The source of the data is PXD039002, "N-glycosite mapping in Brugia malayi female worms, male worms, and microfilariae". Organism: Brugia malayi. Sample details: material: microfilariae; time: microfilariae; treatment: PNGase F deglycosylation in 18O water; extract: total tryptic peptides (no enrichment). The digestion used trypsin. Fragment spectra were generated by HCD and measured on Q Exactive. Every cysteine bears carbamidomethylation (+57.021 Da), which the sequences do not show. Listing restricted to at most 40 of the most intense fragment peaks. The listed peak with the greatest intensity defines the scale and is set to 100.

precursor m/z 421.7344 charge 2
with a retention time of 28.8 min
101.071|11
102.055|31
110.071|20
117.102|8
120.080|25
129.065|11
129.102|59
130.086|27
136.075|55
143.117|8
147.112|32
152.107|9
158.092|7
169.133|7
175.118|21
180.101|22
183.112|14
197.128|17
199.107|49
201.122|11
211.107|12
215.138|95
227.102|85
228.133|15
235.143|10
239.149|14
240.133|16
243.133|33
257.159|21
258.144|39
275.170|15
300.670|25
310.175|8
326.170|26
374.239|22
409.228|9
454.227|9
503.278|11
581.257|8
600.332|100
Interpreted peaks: 101.071 [imm(Q)], 102.055 [imm(E)], 129.102 [y1-H2O], 130.086 [y1-NH3], 147.112 [y1], 215.138 [a2], 243.133 [b2], 257.159 [y2-H2O], 258.144 [y2-NH3], 275.170 [y2], 300.670 [y5²⁺], 326.170 [int(PEV)], 374.239 [y3], 454.227 [int(PEVQ)], 503.278 [y4], 600.332 [y5]
Possible identities:
1. LEPEVQK (prob. 98%)
Chemical formula: C37H63N9O13 | Calculated monoisotopic mass: 841.4545 Da | Precursor error: -0.3 ppm | Matched intensity: 55% | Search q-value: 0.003 | Protein match: Sidoreflexin (Bma-sfxn-1.5, A0A0H5S7M5) | Position in protein: 312-318 | Protein's organism: Brugia malayi | Observed mass: 841.454 Da | Stretches of unproven order: L1-E2